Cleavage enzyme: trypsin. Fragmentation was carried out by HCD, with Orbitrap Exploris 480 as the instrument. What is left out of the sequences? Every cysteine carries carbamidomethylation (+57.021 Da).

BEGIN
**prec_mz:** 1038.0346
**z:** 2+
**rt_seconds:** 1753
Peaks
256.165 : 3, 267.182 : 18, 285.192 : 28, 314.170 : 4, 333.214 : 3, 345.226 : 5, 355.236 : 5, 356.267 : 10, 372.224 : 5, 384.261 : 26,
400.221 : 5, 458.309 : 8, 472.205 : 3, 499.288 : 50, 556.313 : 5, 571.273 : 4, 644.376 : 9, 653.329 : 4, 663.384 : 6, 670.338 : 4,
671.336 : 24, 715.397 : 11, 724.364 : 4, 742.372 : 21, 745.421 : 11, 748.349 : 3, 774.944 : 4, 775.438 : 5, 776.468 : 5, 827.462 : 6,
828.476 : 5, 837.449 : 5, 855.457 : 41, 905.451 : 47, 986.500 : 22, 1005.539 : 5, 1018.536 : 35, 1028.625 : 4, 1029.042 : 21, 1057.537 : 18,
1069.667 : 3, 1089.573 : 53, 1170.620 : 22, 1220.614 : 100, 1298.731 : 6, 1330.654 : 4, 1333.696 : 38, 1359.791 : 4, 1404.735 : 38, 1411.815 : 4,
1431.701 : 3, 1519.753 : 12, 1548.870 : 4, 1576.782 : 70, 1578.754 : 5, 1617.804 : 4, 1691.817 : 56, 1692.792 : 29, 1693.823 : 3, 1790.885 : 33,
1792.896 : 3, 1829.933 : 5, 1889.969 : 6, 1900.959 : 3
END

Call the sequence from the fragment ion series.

In neutral form, the 2+ precursor at m/z 1038.0346 has a mass of 2074.055 Da.

y series, read from the C-terminus, starting from water plus a proton (19.018):
y 345.226: +326.208 = an unassigned stretch
y 458.309: +113.083 = L/I
y 644.376: +186.067 = a gap that fits W, or A + D, or E + G (order open)
y 745.421: +101.045 = T
y 905.451: +160.030 = C(+57.02)
y 1018.536: +113.085 = L/I
y 1089.573: +71.037 = A
y 1220.614: +131.041 = M
y 1333.696: +113.082 = L/I
y 1404.735: +71.039 = A
y 1519.753: +115.018 = D
y 1576.782: +57.029 = G
y 1691.817: +115.035 = D
y 1790.885: +99.068 = V
Last y -> MH+ (whole peptide): 284.18 = a gap that fits K + R, or Q + R (order open)

In the b series, reading runs from the N-terminus and begins at a proton (1.007):
b 285.192: +284.185 = a gap that fits K + R (order open)
b 384.261: +99.069 = V
b 499.288: +115.027 = D
b 556.313: +57.025 = G
b 671.336: +115.023 = D
b 742.372: +71.036 = A
b 855.457: +113.085 = L/I
b 986.500: +131.043 = M
b 1057.537: +71.037 = A
b 1170.620: +113.083 = L/I
b 1330.654: +160.034 = C(+57.02)
b 1431.701: +101.047 = T
b 1900.959: +469.258 = an unassigned stretch
Interval from the last b ion to the full peptide (MH+ less H2O): 156.09 = R

b 1900.959 plus y 345.226 differs from the neutral mass plus two protons by 170.12 = a gap that fits A + V, or G + L/I (order open)

Partial sequence: <gap 284.185>VDGDALMALCT<gap 186.067>L<gap 170.12>R. Leu and Ile weigh the same, so both are written L.

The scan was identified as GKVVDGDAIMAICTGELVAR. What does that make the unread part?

284.185 Da is GKV, whose residues add up to 284.185.
186.067 Da is GE, whose residues add up to 186.064.
170.12 Da is VA, whose residues add up to 170.106.
Peptide mass: 2074.055 Da (calculated).

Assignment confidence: 0.99
Peak annotations: [(345.226, "y3"), (458.309, "y4"), (644.376, "y6"), (745.421, "y7"), (905.451, "y8"), (1018.536, "y9"), (1089.573, "y10"), (1220.614, "y11"), (1333.696, "y12"), (1404.735, "y13"), (1519.753, "y14"), (1576.782, "y15"), (1691.817, "y16"), (1790.885, "y17"), (285.192, "b3"), (384.261, "b4"), (499.288, "b5"), (556.313, "b6"), (671.336, "b7"), (742.372, "b8"), (855.457, "b9"), (986.500, "b10"), (1057.537, "b11"), (1170.620, "b12"), (1330.654, "b13"), (1431.701, "b14"), (1900.959, "b19"), (267.182, "b3-18"), (653.329, "b7-18"), (724.364, "b8-18"), (837.449, "b9-18"), (356.267, "a4"), (827.462, "a9")]
Probable co-eluting peptide: IAEVLHINDLKLPEGVSVK/2 at m/z 1037.60, with b3 314.170, y3 333.214, b6 663.384, y7 715.397, b7 776.468, b9 1005.539, y10 1069.667, y12 1298.731, y13 1411.815, y14 1548.870